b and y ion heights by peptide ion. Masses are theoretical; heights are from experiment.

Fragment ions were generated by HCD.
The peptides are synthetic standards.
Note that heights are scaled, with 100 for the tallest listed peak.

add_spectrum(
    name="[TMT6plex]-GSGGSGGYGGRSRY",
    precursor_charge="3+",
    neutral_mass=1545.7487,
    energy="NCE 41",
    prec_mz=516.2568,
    msms=[(972.465, 1, "y_9"), (852.405, 4, "b_8"), (689.342, 100, "b_7"), (632.320, 27, "b_6"), (630.789, 14, "y_13²⁺"), (587.273, 9, "y_12²⁺"), (575.299, 25, "b_5"), (561.778, 6, "b_11²⁺"), (558.763, 5, "y_11²⁺"), (530.252, 5, "y_10²⁺"), (488.267, 62, "b_4"), (486.736, 6, "y_9²⁺"), (431.245, 24, "b_3"), (429.714, 5, "y_7²⁺"), (425.214, 22, "y_3"), (374.224, 13, "b_2"), (348.183, 13, "y_6²⁺"), (338.182, 7, "y_2"), (319.672, 4, "y_5²⁺"), (291.161, 1, "y_4²⁺"), (287.192, 11, "b_1"), (182.081, 8, "y_1")]
)

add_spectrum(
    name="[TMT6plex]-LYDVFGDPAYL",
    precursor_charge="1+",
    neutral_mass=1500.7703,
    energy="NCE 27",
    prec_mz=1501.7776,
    msms=[(1370.683, 10, "b_10"), (1207.620, 11, "b_9"), (1136.583, 2, "b_8"), (1039.530, 100, "b_7"), (924.503, 7, "b_6"), (867.481, 17, "b_5"), (782.372, 1, "y_7"), (720.413, 17, "b_4"), (621.345, 20, "b_3"), (506.318, 4, "b_2"), (463.255, 3, "y_4"), (343.254, 4, "b_1")]
)

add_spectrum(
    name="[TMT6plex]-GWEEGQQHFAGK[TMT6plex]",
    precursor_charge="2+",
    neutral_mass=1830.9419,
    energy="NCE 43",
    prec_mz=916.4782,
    msms=[(1328.622, 11, "b_9"), (1181.554, 25, "b_8"), (1101.600, 11, "y_8"), (1044.495, 77, "b_7"), (916.436, 82, "b_6"), (788.378, 33, "b_5"), (731.356, 72, "b_4"), (651.403, 85, "y_4"), (602.314, 96, "b_3"), (504.334, 100, "y_3"), (473.271, 54, "b_2"), (433.297, 83, "y_2"), (376.276, 43, "y_1"), (287.192, 98, "b_1")]
)

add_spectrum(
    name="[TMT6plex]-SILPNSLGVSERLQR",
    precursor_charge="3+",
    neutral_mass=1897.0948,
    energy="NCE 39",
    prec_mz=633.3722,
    msms=[(1355.739, 3, "y_12"), (1011.604, 4, "b_8"), (954.582, 2, "b_7"), (944.527, 6, "y_8"), (887.506, 2, "y_7"), (862.499, 13, "b_14²⁺"), (841.498, 16, "b_6"), (798.470, 2, "b_13²⁺"), (791.457, 6, "y_14²⁺"), (788.437, 8, "y_6"), (754.466, 13, "b_5"), (741.927, 6, "b_12²⁺"), (734.915, 11, "y_13²⁺"), (701.405, 1, "y_5"), (678.373, 33, "y_12²⁺"), (572.825, 5, "y_10²⁺"), (572.363, 4, "y_4"), (543.370, 100, "b_3"), (529.309, 4, "y_9²⁺"), (472.767, 5, "y_8²⁺"), (444.257, 3, "y_7²⁺"), (430.286, 40, "b_2"), (416.262, 9, "y_3"), (394.722, 2, "y_6²⁺"), (351.206, 2, "y_5²⁺"), (317.202, 18, "b_1"), (303.178, 5, "y_2"), (286.685, 19, "y_4²⁺"), (175.119, 41, "y_1")]
)

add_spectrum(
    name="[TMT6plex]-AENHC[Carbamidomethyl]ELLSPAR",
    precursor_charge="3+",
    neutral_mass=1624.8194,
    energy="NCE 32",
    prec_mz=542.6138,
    msms=[(1083.509, 1, "b_7"), (970.425, 2, "b_6"), (945.482, 47, "y_8"), (785.452, 69, "y_7"), (726.361, 3, "b_11²⁺"), (690.843, 1, "b_10²⁺"), (681.352, 39, "b_4"), (656.409, 65, "y_6"), (642.316, 6, "b_9²⁺"), (598.800, 13, "b_8²⁺"), (544.293, 68, "b_3"), (543.325, 61, "y_5"), (542.258, 60, "b_7²⁺"), (541.774, 12, "y_9²⁺"), (485.716, 100, "b_6²⁺"), (473.245, 5, "y_8²⁺"), (430.241, 69, "y_4"), (421.195, 44, "b_5²⁺"), (343.209, 18, "y_3"), (341.180, 43, "b_4²⁺"), (301.207, 2, "b_1"), (175.119, 18, "y_1")]
)

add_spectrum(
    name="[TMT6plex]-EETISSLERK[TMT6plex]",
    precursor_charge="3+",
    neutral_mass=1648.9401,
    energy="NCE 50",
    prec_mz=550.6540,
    msms=[(1274.679, 1, "b_9"), (1162.699, 3, "y_8"), (1061.652, 3, "y_7"), (989.535, 3, "b_7"), (948.568, 9, "y_6"), (876.451, 12, "b_6"), (861.536, 3, "y_5"), (789.419, 25, "b_5"), (702.387, 42, "b_4"), (661.419, 1, "y_3"), (646.375, 3, "y_9²⁺"), (637.843, 2, "b_9²⁺"), (589.303, 100, "b_3"), (581.853, 2, "y_8²⁺"), (532.377, 4, "y_2"), (531.329, 3, "y_7²⁺"), (488.255, 84, "b_2"), (376.276, 46, "y_1"), (359.213, 39, "b_1"), (331.213, 35, "y_3²⁺"), (266.692, 8, "y_2²⁺")]
)

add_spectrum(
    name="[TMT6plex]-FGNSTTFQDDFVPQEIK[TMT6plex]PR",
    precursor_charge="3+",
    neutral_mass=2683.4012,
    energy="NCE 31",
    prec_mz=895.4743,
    msms=[(1588.748, 7, "b_12"), (1489.680, 9, "b_11"), (1342.611, 24, "b_10"), (1227.584, 9, "b_9"), (1195.736, 7, "y_8"), (1112.557, 6, "b_8"), (1096.668, 100, "y_7"), (999.615, 5, "y_6"), (984.499, 20, "b_7"), (871.556, 5, "y_5"), (837.430, 30, "b_6"), (786.933, 2, "y_11²⁺"), (742.514, 5, "y_4"), (736.383, 14, "b_5"), (729.419, 11, "y_10²⁺"), (671.906, 13, "y_9²⁺"), (635.335, 7, "b_4"), (629.430, 4, "y_3"), (598.372, 7, "y_8²⁺"), (548.837, 69, "y_7²⁺"), (548.303, 6, "b_3"), (436.282, 2, "y_5²⁺"), (434.260, 2, "b_2"), (377.239, 5, "b_1"), (371.760, 7, "y_4²⁺"), (315.218, 1, "y_3²⁺"), (272.172, 9, "y_2"), (175.119, 6, "y_1")]
)

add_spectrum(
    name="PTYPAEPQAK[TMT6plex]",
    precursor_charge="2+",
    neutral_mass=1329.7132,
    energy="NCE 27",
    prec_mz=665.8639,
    msms=[(1132.620, 3, "y_8"), (969.557, 54, "y_7"), (872.504, 7, "y_6"), (801.467, 9, "y_5"), (672.424, 100, "y_4"), (659.304, 33, "b_6"), (617.337, 1, "y_9²⁺"), (575.371, 3, "y_3"), (566.814, 52, "y_8²⁺"), (530.261, 5, "b_5"), (485.282, 64, "y_7²⁺"), (459.224, 2, "b_4"), (447.313, 5, "y_2"), (401.237, 1, "y_5²⁺"), (376.276, 7, "y_1"), (362.171, 20, "b_3"), (199.108, 13, "b_2")]
)

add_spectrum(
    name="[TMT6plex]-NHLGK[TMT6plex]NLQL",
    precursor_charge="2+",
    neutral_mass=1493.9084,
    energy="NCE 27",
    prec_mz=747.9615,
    msms=[(1151.710, 10, "y_8"), (1014.651, 13, "y_7"), (901.567, 27, "y_6"), (844.545, 3, "y_5"), (682.414, 100, "b_8²⁺"), (651.378, 5, "b_4"), (618.385, 54, "b_7²⁺"), (594.356, 25, "b_3"), (576.359, 6, "y_8²⁺"), (561.843, 23, "b_6²⁺"), (504.821, 17, "b_5²⁺"), (481.272, 21, "b_2"), (344.213, 23, "b_1"), (260.160, 2, "y_2")]
)

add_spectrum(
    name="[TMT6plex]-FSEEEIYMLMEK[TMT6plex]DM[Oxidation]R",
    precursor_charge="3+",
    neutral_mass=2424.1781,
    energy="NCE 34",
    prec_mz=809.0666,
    msms=[(1258.586, 7, "b_8"), (1127.546, 17, "b_7"), (1126.041, 3, "b_14²⁺"), (1052.523, 100, "b_13²⁺"), (1024.981, 3, "y_14²⁺"), (995.009, 7, "b_12²⁺"), (964.482, 30, "b_6"), (852.422, 13, "y_11²⁺"), (851.398, 40, "b_5"), (722.356, 17, "b_4"), (593.313, 10, "b_3"), (464.271, 7, "b_2"), (397.723, 10, "y_4²⁺"), (377.239, 23, "b_1"), (322.154, 90, "y_2"), (175.119, 27, "y_1")]
)

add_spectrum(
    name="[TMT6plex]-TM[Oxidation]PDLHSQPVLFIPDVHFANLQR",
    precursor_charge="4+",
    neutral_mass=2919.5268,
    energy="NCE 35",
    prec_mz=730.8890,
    msms=[(1569.854, 4, "y_13"), (1456.770, 9, "y_12"), (1309.701, 9, "y_11"), (1196.617, 100, "y_10"), (1155.567, 8, "b_8"), (1099.564, 9, "y_9"), (1027.508, 4, "b_7"), (984.537, 19, "y_8"), (969.006, 3, "b_15²⁺"), (940.476, 7, "b_6"), (885.469, 32, "y_7"), (883.491, 4, "y_15²⁺"), (862.966, 6, "b_13²⁺"), (806.424, 19, "b_12²⁺"), (803.417, 26, "b_5"), (785.430, 4, "y_13²⁺"), (748.410, 83, "y_6"), (744.408, 1, "y_19³⁺"), (732.890, 32, "b_11²⁺"), (728.888, 2, "y_12²⁺"), (690.333, 37, "b_4"), (676.348, 36, "b_10²⁺"), (655.354, 6, "y_11²⁺"), (626.813, 12, "b_9²⁺"), (601.342, 43, "y_5"), (598.812, 28, "y_10²⁺"), (578.287, 45, "b_8²⁺"), (550.286, 2, "y_9²⁺"), (530.305, 10, "y_4"), (514.258, 18, "b_7²⁺"), (492.772, 16, "y_8²⁺"), (478.253, 9, "b_2"), (470.742, 17, "b_6²⁺"), (443.238, 31, "y_7²⁺"), (416.262, 4, "y_3"), (331.218, 4, "b_1"), (303.178, 3, "y_2"), (175.119, 11, "y_1")]
)

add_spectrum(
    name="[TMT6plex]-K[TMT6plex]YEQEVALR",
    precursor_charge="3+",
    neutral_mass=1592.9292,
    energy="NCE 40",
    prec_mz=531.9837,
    msms=[(1306.741, 2, "b_7"), (1235.704, 2, "b_6"), (1136.635, 3, "b_5"), (1007.516, 21, "y_8"), (879.534, 3, "b_3"), (844.452, 9, "y_7"), (715.410, 17, "y_6"), (710.416, 13, "b_8²⁺"), (653.874, 26, "b_7²⁺"), (618.355, 38, "b_6²⁺"), (587.428, 1, "b_1"), (587.351, 8, "y_5"), (568.821, 100, "b_5²⁺"), (504.300, 31, "b_4²⁺"), (458.309, 20, "y_4"), (440.271, 27, "b_3²⁺"), (375.749, 7, "b_2²⁺"), (359.240, 8, "y_3"), (294.218, 11, "b_1²⁺"), (288.203, 5, "y_2"), (175.119, 64, "y_1")]
)